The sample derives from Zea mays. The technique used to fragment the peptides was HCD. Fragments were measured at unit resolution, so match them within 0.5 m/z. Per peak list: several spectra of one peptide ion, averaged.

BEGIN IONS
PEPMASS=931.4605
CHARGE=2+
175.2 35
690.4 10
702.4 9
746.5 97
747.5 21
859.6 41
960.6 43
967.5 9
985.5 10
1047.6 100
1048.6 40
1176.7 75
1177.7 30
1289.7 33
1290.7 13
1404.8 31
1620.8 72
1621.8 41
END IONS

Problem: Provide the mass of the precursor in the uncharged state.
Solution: 1860.906 Da; that is (m/z − 1.00728) times 2.

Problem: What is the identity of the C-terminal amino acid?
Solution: Arginine, R.

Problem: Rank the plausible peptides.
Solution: IQSEDLESTLGLAGSADR
Assignment confidence: near certain, 99%

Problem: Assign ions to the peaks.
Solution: 1047.6 -> y_11, 746.5 -> y_8, 1176.7 -> y_12, 1620.8 -> y_16, 960.6 -> y_10, 859.6 -> y_9, 1621.8 -> y_16 isotope, 1048.6 -> y_11 isotope, 175.2 -> y_1, 1289.7 -> y_13, 1404.8 -> y_14, 1177.7 -> y_12 isotope, 747.5 -> y_8 isotope, 1290.7 -> y_13 isotope, 985.5 -> b_9-H2O